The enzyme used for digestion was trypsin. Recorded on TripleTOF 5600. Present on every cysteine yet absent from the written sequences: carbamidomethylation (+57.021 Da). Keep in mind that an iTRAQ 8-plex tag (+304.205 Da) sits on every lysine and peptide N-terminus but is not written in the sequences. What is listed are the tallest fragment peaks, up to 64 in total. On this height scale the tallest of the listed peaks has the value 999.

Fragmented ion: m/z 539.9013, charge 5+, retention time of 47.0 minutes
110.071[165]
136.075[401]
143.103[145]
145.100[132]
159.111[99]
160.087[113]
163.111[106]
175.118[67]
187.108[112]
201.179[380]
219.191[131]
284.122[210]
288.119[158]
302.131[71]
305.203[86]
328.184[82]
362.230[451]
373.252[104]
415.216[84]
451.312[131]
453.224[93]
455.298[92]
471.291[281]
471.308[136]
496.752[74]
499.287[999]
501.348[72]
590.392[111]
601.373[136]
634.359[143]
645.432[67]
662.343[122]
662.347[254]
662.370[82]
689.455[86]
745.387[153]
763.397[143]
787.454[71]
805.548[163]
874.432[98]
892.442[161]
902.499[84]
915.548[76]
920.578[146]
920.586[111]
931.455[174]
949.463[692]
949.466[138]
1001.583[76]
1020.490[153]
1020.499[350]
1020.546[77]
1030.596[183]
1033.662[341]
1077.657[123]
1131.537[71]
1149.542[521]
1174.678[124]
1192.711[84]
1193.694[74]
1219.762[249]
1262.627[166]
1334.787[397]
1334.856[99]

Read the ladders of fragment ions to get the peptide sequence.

Since the precursor at m/z 539.9013 has charge 5+, its neutral mass is 2694.470 Da.

The y series goes from the C-terminus, and its starting value is water plus a proton (19.018):
y1 451.312: +432.294 = K(+304.21)
y? 805.548: +354.236 = a stretch of undetermined residues
y? 920.586: +115.038 = D
y? 1033.662: +113.076 = L/I
y? 1219.762: +186.100 = a gap consistent with S + V
y? 1334.787: +115.025 = D
The last y ion falls 1360.69 short of MH+, which corresponds to a stretch of undetermined residues

b series | from N-terminus | start H+ (1.007):
b1 362.230: +361.223 = G with the terminal +304.21
b2 499.287: +137.057 = H
b3 662.347: +163.060 = Y
b4 763.397: +101.050 = T
b5 892.442: +129.045 = E
b6 949.466: +57.024 = G
b7 1020.499: +71.033 = A
b8 1149.542: +129.043 = E
b9 1262.627: +113.085 = L/I

Across the two ladders, b 1262.627 to the complement of y 1334.787: 99.07 = V

Putting the steps together: GHYTEGAELVD<gap 186.100>LD<gap 354.236>K. This is not a full sequence. I and L are not distinguished.

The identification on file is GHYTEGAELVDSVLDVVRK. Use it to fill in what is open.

- SV: calculated 186.100, observed 186.100
- VVR: calculated 354.238, observed 354.236
Whole peptide: calculated 2694.480 Da, measured 2694.470.

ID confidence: very strong, 99%
Identified fragments: y1 451.312, y4 805.548, y5 920.586, y6 1033.662, y8 1219.762, y9 1334.787, b1 362.230, b2 499.287, b3 662.347, b4 763.397, b5 892.442, b6 949.466, b7 1020.499, b8 1149.542, b9 1262.627, y2-NH3 590.392, y3-NH3 689.455, y8-H2O++ 601.373, b4-H2O 745.387, b5-H2O 874.432, b6-H2O 931.455, b8-H2O 1131.537, a2 471.291, a3 634.359, int. SV-CO 159.111, int. SV 187.108, int. VDS-H2O 284.122, int. TEG 288.119, int. VDS 302.131, int. LVD 328.184, int. LVDS 415.216, H immonium 110.071, Y immonium 136.075